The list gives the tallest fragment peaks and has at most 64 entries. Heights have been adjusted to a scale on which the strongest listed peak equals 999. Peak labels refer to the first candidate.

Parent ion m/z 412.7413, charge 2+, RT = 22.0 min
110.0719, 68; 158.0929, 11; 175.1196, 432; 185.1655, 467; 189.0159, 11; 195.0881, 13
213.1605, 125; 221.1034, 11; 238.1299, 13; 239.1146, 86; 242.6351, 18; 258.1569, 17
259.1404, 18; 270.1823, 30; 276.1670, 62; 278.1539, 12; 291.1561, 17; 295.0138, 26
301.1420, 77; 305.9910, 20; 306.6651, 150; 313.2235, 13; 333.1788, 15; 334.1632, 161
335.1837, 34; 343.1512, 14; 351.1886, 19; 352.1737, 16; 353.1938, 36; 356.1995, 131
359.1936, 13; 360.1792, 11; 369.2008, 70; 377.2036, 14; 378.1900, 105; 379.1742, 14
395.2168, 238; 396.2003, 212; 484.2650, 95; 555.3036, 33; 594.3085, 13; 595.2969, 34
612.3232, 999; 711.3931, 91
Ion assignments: 110.0719 is H immonium | 158.0929 is y1-NH3 | 175.1196 is y1 | 185.1655 is a2 | 213.1605 is b2 | 221.1034 is int(HT-H2O) | 239.1146 is int(HT) | 242.6351 is y4²⁺ | 258.1569 is y2-H2O | 259.1404 is y2-NH3 | 270.1823 is b3 | 276.1670 is y2 | 278.1539 is y5²⁺ | 306.6651 is y6²⁺ | 356.1995 is y7²⁺ | 395.2168 is y3-H2O | 396.2003 is y3-NH3 | 484.2650 is y4 | 555.3036 is y5 | 594.3085 is y6-H2O | 595.2969 is y6-NH3 | 612.3232 is y6 | 711.3931 is y7
Putative peptide: LVGAAHTR (prob. 99%)
Modifications: none
Chemical formula: C35H61N13O10
Error: +2.0 ppm
Intensity explained: 82%
Protein match: Tubby-related protein 3 (TULP3, O75386)
Position in protein: 293-300
Organism: Homo sapiens
Measured neutral mass: 823.468 Da

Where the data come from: Biological source: Homo sapiens. Ions fragmented via HCD.